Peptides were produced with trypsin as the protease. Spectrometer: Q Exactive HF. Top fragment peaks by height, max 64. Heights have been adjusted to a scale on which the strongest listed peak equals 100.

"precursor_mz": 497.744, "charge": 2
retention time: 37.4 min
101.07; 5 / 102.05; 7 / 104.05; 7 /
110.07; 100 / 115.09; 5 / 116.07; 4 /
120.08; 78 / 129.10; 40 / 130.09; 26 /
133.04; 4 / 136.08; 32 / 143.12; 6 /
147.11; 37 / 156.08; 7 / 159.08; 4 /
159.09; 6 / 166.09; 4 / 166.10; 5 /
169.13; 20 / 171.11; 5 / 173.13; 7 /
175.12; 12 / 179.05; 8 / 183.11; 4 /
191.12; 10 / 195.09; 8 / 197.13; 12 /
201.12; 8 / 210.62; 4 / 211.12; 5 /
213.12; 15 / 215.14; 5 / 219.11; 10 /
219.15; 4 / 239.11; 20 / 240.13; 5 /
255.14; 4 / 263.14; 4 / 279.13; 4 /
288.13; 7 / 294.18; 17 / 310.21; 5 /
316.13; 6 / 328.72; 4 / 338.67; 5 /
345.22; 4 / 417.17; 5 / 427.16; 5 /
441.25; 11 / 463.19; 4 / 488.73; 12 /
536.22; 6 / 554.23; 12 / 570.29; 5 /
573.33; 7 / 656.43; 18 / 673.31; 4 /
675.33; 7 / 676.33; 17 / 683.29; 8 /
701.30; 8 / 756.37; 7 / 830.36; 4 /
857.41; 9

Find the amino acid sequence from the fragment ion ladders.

Precursor m/z 497.744 at 2+ works out to 993.473 Da neutral mass.

Here is the y series, read from the C-terminus and starting from water plus a proton (19.018):
y1 147.11: +128.09 = K
y2 294.18: +147.07 = F
y3 441.25: +147.07 = F
y4 570.29: +129.04 = E
y5 756.37: +186.08 = W
y6 857.41: +101.04 = T
Subtract the last y ion from the whole peptide (MH+): 137.07 = H

The b series is read from the N-terminus and starts from a proton (1.007):
b2 239.11: +238.10 = a gap, perhaps H + T
b4 554.23: +315.12 = a gap, perhaps E + W
b5 701.30: +147.07 = F
What is left from the last b ion to MH+ less water: 275.17 = a gap, perhaps F + K

We match the spectrum to HTWEFFK, calculated mass 993.471 Da.

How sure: high
Explained peaks:
* 102.05 = imm. E
* 110.07 = imm. H
* 120.08 = imm. F
* 129.10 = y1-H2O
* 130.09 = y1-NH3
* 147.11 = y1
* 159.09 = imm. W
* 211.12 = a2
* 239.11 = b2
* 288.13 = internal-TW
* 294.18 = y2
* 316.13 = internal-WE
* 417.17 = internal-TWE
* 441.25 = y3
* 463.19 = internal-WEF
* 488.73 = p-H2O²⁺
* 536.22 = b4-H2O
* 554.23 = b4
* 570.29 = y4
* 673.31 = a5
* 683.29 = b5-H2O
* 701.30 = b5
* 756.37 = y5
* 830.36 = b6-H2O
* 857.41 = y6